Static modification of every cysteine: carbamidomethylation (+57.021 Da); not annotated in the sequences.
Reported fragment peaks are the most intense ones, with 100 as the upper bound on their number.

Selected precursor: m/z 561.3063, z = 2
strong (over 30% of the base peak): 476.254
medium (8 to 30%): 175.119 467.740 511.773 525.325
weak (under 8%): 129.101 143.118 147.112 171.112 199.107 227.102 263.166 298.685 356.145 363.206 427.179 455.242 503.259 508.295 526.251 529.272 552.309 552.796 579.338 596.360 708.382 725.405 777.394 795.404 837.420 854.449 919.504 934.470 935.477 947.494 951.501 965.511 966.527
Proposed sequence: VAPEEAPPRR - 0.99
Modified residues: none | Formula: C48H80N16O15 | Calculated mass: 1120.5989 Da | Precursor mass error: -0.8 ppm | Explained intensity: 92% | Measured neutral mass: 1120.598 Da
Peak identities: 175.119 (y1) | 525.325 (y4) | 596.360 (y5) | 298.685 (y5 2+) | 725.405 (y6) | 363.206 (y6 2+) | 854.449 (y7) | 951.501 (y8) | 476.254 (y8 2+) | 511.773 (y9 2+) | 171.112 (b2) | 526.251 (b5) | 947.494 (b9) | 508.295 (y4-NH3) | 579.338 (y5-NH3) | 708.382 (y6-NH3) | 837.420 (y7-NH3) | 934.470 (y8-NH3) | 467.740 (y8-NH3 2+) | 503.259 (y9-NH3 2+) | 143.118 (a2) | 919.504 (a9) | 552.796 (p-NH3 2+) | 199.107 (int PE-CO) | 227.102 (int PE) | 356.145 (int PEE) | 427.179 (int APEE)

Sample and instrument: Recorded for this sample: run type: standard. How were the ions fragmented? By HCD. The peptides are synthetic standards.